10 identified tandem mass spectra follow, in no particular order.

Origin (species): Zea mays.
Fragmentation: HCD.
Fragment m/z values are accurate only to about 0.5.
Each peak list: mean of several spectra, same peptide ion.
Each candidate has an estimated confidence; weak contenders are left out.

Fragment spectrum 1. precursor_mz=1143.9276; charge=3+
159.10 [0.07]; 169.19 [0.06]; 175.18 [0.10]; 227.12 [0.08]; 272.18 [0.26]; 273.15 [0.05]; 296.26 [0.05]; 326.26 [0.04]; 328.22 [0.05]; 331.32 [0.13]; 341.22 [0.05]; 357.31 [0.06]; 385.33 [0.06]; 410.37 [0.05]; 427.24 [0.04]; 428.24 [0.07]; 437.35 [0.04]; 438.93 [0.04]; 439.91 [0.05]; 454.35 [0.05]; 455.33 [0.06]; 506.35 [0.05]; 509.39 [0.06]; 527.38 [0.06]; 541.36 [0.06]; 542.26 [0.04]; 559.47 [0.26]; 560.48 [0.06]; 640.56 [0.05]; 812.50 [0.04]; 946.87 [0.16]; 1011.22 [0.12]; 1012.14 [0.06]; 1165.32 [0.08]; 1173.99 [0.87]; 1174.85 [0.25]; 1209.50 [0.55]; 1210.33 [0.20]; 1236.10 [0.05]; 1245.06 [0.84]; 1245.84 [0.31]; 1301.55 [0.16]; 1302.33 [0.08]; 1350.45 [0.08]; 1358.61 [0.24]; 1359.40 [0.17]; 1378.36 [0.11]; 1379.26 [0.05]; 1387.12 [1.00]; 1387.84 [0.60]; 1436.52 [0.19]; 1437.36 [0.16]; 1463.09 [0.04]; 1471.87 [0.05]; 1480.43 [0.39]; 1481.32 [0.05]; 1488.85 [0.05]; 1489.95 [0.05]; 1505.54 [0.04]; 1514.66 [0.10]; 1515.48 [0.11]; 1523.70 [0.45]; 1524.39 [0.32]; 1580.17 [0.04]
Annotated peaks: y1 = 175.18; y2 = 331.32; y17^2 = 946.87; y21^2 = 1173.99; y22^2 = 1209.50; y23^2 = 1245.06; y24^2 = 1301.55; y25^2 = 1358.61; y26^2 = 1387.12; y29^2 = 1523.70; y30^2 = 1580.17; b3 = 272.18; b4 = 385.33; y14-17 = 1488.85; b5-18 = 454.35; b7-18 = 640.56; b9-17 = 812.50; a4 = 357.31; y4 or b6 = 559.47; y18^2 or b21-18^2 = 1011.22; y27^2 or b29^2 = 1436.52; y29-18^2 or y29-17^2 = 1514.66; y14-17 isotope = 1489.95
Best match: TGLISSVGNLAAPVEEWTVGGTALTSLMDVERR (prob. 0.90)
Residues whose order the peaks leave open: T1-L3, S5-V7, P13-E16, W17-E31

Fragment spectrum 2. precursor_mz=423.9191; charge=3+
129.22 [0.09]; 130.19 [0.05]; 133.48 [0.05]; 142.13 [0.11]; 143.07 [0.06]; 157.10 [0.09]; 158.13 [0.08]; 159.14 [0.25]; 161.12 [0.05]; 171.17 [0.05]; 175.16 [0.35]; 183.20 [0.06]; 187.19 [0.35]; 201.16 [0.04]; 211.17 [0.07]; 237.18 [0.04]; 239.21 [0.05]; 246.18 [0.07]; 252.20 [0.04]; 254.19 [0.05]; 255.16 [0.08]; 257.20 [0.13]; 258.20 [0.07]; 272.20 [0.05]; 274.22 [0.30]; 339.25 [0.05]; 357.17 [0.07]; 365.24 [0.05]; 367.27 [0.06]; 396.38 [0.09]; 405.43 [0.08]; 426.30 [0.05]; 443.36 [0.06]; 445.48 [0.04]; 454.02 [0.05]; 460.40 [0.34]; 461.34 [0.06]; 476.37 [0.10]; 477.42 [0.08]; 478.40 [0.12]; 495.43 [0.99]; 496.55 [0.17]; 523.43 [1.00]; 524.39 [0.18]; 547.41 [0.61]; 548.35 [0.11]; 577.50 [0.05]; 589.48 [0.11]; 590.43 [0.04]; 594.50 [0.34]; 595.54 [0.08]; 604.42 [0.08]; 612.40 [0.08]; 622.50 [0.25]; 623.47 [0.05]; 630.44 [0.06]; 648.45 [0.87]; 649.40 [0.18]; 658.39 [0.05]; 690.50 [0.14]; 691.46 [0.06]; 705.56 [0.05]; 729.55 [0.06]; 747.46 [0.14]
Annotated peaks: y1 = 175.16; y2 = 274.22; y3 = 460.40; y4 = 547.41; y5 = 648.45; y6 = 747.46; b2 = 254.19; b3 = 367.27; b5 = 523.43; b6 = 622.50; y1-18 = 157.10; y2-17 = 257.20; y5-18 = 630.44; b2-17 = 237.18; b7-18 = 705.56; a1 = 129.22; a4 = 396.38; W immonium = 159.14; y3 isotope = 461.34; b5 isotope = 524.39; y4 isotope = 548.35; b6 isotope = 623.47; y5 isotope = 649.40
Best match: RPLGVVTSWVR (prob. 0.99)
Residues whose order the peaks leave open: R1-P2, G4-V5

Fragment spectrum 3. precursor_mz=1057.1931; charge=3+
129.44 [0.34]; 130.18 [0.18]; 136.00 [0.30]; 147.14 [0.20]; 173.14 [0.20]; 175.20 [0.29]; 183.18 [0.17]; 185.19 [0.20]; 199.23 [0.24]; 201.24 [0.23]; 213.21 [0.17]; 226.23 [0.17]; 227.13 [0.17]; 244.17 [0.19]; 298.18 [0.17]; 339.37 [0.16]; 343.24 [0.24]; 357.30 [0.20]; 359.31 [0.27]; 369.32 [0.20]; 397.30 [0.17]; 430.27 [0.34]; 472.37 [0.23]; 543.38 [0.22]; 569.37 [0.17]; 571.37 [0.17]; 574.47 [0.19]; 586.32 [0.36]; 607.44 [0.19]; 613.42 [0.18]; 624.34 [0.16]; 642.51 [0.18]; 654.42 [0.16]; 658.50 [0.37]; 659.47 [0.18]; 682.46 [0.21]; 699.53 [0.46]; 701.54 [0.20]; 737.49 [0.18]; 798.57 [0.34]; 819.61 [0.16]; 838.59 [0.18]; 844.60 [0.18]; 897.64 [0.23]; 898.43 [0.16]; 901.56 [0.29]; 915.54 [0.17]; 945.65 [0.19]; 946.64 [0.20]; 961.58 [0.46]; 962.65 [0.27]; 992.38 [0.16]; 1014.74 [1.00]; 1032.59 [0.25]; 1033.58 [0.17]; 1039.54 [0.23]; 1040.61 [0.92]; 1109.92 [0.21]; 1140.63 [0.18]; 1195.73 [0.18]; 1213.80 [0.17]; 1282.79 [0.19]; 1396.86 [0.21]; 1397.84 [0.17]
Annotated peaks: y1 = 175.20; y3 = 359.31; y6 = 658.50; y8 = 844.60; y9 = 945.65; y10 = 1032.59; y11 = 1195.73; y12 = 1282.79; y13 = 1396.86; b2 = 201.24; b3 = 298.18; b11 = 1040.61; b2-18 = 183.18; a2 = 173.14; a6 = 569.37; Y immonium = 136.00; y6 isotope = 659.47; y10 isotope = 1033.58; y13 isotope = 1397.84
Best match: TVPEAVDAVASAVQSGQYNSYSTSVGLELAR (prob. 0.90)
Residues whose order the peaks leave open: T1-V2, E4-S11, A12-Y18, S24-V25, G26-E28, L29-A30

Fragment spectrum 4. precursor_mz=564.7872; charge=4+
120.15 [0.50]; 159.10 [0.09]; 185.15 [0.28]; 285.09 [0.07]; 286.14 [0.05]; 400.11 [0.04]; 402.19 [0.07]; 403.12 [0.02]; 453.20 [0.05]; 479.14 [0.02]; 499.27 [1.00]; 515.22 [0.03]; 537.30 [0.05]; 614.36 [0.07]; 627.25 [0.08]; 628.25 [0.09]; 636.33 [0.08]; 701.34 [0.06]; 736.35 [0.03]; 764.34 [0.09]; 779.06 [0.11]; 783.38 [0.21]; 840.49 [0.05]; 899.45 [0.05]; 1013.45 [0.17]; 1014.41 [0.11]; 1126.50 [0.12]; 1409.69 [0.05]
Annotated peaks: y4 = 402.19; y5 = 499.27; y7 = 783.38; y9 = 1013.45; y10 = 1126.50; y12 = 1409.69; y13^2 = 779.06; y3-18 = 285.09; y6-18 = 628.25; a2 = 185.15; F immonium = 120.15; W immonium = 159.10; y4 isotope = 403.12; y9 isotope = 1014.41
Best match: VLKDPM[Oxidation]FPWLDDHFPVAGR (prob. 0.90)
Residues whose order the peaks leave open: V1-M6, P8-W9, H13-F14, V16-R19

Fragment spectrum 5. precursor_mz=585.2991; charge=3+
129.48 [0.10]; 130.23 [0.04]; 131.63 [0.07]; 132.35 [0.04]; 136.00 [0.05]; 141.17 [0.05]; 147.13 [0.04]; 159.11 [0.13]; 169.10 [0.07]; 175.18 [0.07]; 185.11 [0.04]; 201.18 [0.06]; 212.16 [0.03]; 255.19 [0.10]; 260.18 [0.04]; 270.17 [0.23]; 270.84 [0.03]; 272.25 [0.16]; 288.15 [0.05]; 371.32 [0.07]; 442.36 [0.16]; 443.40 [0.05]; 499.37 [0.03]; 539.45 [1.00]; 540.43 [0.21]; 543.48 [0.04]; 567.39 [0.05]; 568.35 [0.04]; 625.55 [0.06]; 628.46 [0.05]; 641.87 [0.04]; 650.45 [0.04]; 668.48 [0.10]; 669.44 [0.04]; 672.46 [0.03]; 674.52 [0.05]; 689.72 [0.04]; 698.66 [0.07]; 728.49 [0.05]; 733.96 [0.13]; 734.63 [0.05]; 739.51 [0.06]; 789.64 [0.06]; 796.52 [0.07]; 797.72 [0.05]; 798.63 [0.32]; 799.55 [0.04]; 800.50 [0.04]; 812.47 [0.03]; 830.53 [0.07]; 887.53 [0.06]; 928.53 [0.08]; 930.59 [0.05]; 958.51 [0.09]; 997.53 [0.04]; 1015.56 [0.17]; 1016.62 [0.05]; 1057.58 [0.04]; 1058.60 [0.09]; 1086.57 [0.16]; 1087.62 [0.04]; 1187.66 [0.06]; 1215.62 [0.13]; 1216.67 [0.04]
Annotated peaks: y1 = 175.18; y2 = 272.25; y3 = 371.32; y4 = 442.36; y5 = 539.45; y6 = 668.48; y7 = 739.51; y8 = 796.52; y13^2 = 641.87; y14^2 = 698.66; y15^2 = 733.96; y16^2 = 798.63; b2 = 159.11; b3 = 288.15; b6 = 628.46; b8 = 830.53; b9 = 887.53; b10 = 958.51; b11 = 1015.56; b12 = 1086.57; b13 = 1215.62; y2-17 = 255.19; y6-18 = 650.45; b2-18 = 141.17; b3-18 = 270.17; b8-18 = 812.47; b11-18 = 997.53; a3 = 260.18; a12 = 1058.60; y4 isotope = 443.40; y5 isotope = 540.43; y6 isotope = 669.44; b11 isotope = 1016.62; b12 isotope = 1087.62; b13 isotope = 1216.67
Best match: SAEALRSDGAGAEPAVPR (prob. 0.99)
Residues whose order the peaks leave open: S1-A2, S7-D8

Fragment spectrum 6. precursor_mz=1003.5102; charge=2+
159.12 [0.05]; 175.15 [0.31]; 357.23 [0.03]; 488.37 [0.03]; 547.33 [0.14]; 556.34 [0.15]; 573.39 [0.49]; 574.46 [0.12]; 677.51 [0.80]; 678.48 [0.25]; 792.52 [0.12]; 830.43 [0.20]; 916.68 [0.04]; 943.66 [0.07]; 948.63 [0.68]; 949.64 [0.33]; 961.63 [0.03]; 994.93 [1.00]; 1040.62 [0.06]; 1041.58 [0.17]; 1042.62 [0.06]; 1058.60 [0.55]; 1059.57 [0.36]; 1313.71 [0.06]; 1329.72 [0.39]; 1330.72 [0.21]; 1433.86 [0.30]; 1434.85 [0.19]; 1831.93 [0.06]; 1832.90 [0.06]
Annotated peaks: y1 = 175.15; y5 = 677.51; y6 = 792.52; y8 = 948.63; y12 = 1433.86; b5 = 573.39; b7 = 830.43; b8 = 943.66; b9 = 1058.60; b12 = 1329.72; y4-17 = 547.33; b5-17 = 556.34; b9-18 = 1040.62; b9-17 = 1041.58; p-18^2 = 994.93; W immonium = 159.12; b5 isotope = 574.46; y5 isotope = 678.48; y8 isotope = 949.64; b9-17 isotope = 1042.62; b9 isotope = 1059.57; b12 isotope = 1330.72; y12 isotope = 1434.85
Best match: RPFGDAWLDGVDLFLER (prob. 0.90)
Residues whose order the peaks leave open: R1-D5, A6-W7, G10-V11, L13-E16

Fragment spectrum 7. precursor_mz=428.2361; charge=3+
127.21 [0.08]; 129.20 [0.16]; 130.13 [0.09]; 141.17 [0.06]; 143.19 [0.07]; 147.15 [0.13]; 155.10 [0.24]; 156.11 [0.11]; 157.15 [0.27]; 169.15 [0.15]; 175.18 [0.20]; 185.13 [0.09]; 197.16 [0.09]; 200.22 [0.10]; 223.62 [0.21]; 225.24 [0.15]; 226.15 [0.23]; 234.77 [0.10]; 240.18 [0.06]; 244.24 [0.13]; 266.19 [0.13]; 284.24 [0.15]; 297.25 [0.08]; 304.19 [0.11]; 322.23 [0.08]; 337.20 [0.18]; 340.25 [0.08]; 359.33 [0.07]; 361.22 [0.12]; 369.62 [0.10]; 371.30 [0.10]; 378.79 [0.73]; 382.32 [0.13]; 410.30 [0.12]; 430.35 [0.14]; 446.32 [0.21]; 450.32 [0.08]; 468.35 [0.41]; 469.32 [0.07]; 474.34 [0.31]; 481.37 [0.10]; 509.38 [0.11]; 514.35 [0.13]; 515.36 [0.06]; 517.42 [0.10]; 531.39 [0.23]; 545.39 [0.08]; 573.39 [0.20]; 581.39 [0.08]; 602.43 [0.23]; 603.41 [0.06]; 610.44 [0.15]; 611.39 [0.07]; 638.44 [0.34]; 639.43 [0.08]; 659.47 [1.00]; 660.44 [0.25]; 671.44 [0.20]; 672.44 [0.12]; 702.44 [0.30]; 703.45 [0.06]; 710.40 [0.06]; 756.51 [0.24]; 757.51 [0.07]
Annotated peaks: y1 = 147.15; y2 = 284.24; y3 = 371.30; y4 = 468.35; y5 = 581.39; y6 = 710.40; b2 = 304.19; b3 = 361.22; b4 = 474.34; b5 = 573.39; b6 = 702.44; y2-18 = 266.19; y4-18 = 450.32; a4 = 446.32; a1 or y1-18 = 129.20; y4 isotope = 469.32; b6 isotope = 703.45
Best match: RM[Oxidation]GIVELPSHK (prob. 0.99)
Residues whose order the peaks leave open: R1-M2

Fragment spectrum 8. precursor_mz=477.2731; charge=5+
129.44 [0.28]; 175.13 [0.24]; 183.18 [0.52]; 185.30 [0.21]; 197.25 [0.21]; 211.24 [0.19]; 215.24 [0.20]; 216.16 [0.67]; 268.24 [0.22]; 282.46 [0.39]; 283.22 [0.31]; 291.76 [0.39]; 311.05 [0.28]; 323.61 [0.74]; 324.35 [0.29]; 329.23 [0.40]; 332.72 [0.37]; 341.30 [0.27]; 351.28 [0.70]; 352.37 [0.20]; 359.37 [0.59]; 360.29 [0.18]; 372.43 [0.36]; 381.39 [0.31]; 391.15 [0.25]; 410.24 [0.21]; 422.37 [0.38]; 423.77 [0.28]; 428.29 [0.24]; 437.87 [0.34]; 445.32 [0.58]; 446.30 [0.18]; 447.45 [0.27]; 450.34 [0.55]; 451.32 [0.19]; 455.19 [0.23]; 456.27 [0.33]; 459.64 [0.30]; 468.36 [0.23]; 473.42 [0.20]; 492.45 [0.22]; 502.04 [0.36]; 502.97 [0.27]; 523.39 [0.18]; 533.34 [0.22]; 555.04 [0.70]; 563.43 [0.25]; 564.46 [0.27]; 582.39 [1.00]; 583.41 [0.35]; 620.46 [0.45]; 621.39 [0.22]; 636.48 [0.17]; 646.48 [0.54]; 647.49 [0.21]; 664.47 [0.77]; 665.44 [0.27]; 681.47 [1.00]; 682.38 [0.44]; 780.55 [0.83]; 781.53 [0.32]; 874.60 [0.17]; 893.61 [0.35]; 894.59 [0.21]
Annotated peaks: y1 = 175.13; y4 = 445.32; y5 = 582.39; y5^2 = 291.76; y6 = 681.47; y6^2 = 341.30; y7 = 780.55; y8 = 893.61; y8^2 = 447.45; b3 = 351.28; b4 = 450.34; b5 = 563.43; b5^2 = 282.46; b6 = 664.47; b7^2 = 381.39; b8 = 874.60; b8^2 = 437.87; b9^2 = 473.42; b10^2 = 502.04; y2-17 = 215.24; y4-17 = 428.29; b6-18 = 646.48; a6 = 636.48; b3 isotope = 352.37; y4 isotope = 446.30; b4 isotope = 451.32; y5 isotope = 583.41; b6-18 isotope = 647.49; b6 isotope = 665.44; y6 isotope = 682.38; y7 isotope = 781.53; y8 isotope = 894.59
Best match: RGHVLTPIAGGTISQ[Deamidated]LVVHNVGR (prob. 0.85); else RGHVLTPIAGGTISQLVVHN[Deamidated]VGR (prob. 0.15)
Residues whose order the peaks leave open: R1-H3, G11-Q15, N20-G22

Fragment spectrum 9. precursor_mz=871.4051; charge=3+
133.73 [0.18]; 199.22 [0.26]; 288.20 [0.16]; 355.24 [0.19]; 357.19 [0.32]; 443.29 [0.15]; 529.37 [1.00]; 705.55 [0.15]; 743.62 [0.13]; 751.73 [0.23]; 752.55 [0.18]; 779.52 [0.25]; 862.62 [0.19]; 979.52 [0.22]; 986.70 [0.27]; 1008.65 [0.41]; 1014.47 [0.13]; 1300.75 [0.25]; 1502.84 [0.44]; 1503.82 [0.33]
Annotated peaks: y5 = 529.37; y7 = 779.52; y10 = 1008.65; y12 = 1300.75; y14 = 1502.84; y14^2 = 751.73; y18^2 = 986.70; b8-18 = 979.52; y14 isotope = 1503.82
Best match: TFTC[Carbamidomethyl]MNELISDYETGALHPADVK (prob. 0.90)
Residues whose order the peaks leave open: T1-M5, N6-I9, S10-D11, Y12-E13, T14-A16, L17-H18, P19-K23

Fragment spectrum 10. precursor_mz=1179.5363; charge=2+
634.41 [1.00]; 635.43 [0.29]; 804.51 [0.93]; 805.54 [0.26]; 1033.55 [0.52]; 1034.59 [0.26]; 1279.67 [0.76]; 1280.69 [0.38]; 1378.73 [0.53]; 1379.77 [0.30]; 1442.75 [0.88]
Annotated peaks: y6 = 634.41; y8 = 804.51; y10 = 1033.55; y12 = 1279.67; y13 = 1442.75; y6 isotope = 635.43; y8 isotope = 805.54; y10 isotope = 1034.59; y12 isotope = 1280.69
Best match: SQESLEELYVM[Oxidation]NDGISEEAAK (prob. 0.90)
Residues whose order the peaks leave open: S1-L8, V10-M11, N12-D13, G14-I15, S16-K21